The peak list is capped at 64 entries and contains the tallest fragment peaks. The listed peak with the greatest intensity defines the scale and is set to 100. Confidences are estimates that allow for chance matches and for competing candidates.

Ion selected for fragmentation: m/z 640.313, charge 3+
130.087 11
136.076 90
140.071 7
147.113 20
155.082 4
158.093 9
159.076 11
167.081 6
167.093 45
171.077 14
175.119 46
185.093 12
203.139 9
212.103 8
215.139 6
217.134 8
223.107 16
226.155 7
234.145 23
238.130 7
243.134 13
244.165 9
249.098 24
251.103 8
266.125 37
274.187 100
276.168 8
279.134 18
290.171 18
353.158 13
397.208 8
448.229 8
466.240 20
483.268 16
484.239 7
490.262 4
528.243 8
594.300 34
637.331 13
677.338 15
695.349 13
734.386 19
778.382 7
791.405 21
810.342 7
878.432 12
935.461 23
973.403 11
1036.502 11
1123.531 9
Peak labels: y1 +R 175.119, y2 +V 274.187, y4 +TD 490.262, y5 +F 637.331, y6 +P 734.386, y7 +G 791.405, y8 +S 878.432, y9 +G 935.461, y10 +T 1036.502, y11 +S 1123.531, b2 +(cam)-HA 266.125, b3 +S 353.158, b4 +L 466.240, b5 +Q 594.300, b6 +T 695.349, y1-NH3 158.093, b4-H2O 448.229, b6-H2O 677.338, b7-H2O 778.382, a1 167.093, a2 238.130, internal GP 155.082, internal AS 159.076
Plausible peptides:
* (cam)-HASLQTTSTGSGPFTDVR (0.65)
* H(cam)ASLQTTSTGSGPFTDVR (0.05)
* other (0.30)

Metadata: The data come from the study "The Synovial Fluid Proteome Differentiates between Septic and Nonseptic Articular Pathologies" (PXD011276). The sample originates from Equus caballus. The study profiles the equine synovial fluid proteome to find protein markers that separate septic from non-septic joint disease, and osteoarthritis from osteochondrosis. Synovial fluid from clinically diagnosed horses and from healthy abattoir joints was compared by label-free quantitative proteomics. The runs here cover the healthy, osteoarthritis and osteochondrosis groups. Sample details: material: synovial fluid; health: healthy; collection: post mortem, abattoir; extract: ProteoMiner low-abundance protein enrichment, on-bead tryptic digest. Enzyme used for proteolysis: trypsin. The mass spectrometer was Q Exactive.